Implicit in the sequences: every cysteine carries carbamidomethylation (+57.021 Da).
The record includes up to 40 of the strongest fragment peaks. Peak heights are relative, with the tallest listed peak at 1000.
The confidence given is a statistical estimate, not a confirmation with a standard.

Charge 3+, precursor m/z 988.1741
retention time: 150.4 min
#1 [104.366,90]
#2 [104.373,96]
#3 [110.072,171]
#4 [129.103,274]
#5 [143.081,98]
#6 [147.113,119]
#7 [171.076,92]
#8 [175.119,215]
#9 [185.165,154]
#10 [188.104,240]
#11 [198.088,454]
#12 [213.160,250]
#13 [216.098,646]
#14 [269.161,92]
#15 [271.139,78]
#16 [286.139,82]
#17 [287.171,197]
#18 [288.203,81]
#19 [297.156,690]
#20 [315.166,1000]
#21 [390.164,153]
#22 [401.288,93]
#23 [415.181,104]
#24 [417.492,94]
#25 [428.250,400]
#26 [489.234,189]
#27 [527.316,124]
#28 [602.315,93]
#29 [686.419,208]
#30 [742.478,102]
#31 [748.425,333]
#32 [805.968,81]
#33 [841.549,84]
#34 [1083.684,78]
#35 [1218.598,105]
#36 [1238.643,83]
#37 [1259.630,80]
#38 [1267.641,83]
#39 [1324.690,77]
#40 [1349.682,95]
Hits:
1) NTVIVMTSNLGSQHIQSM[Oxidation]AGKPYEVIK selected as M+1 [less likely, 35%]
2) NTVIVMTSNLGSQ[Deamidated]HIQSM[Oxidation]AGKPYEVIK [less likely, 25%]
3) NTVIVMTSNLGSQHIQ[Deamidated]SM[Oxidation]AGKPYEVIK [less likely, 20%]
4) NTVIVMTSN[Deamidated]LGSQHIQSM[Oxidation]AGKPYEVIK [less likely, 5%]
Taxon: Bordetella bronchiseptica; Precursor neutral mass: 2961.500 Da (M+1 peak)
What each peak is, assuming the first:
y1 147.113
y6 748.425
y11 1238.643
y23^2 1267.641
b2 216.098
b3 315.166
b4 428.250
b5 527.316
y1-H2O 129.103
y12-NH3 1349.682
b2-H2O 198.088
b3-H2O 297.156
a2 188.104
a3 287.171
int. VI-CO 185.165
int. VI 213.160
int. PYE 390.164
int. PYEV 489.234
int. PYEVI 602.315
imm H 110.072

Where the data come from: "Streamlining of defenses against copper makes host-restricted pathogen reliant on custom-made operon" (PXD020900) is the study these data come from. The sample derives from Bordetella bronchiseptica. Conditions of this sample: material: cells; medium: Stainer-Scholte medium. The proteins underwent trypsin digestion. Analysis was carried out on Q Exactive.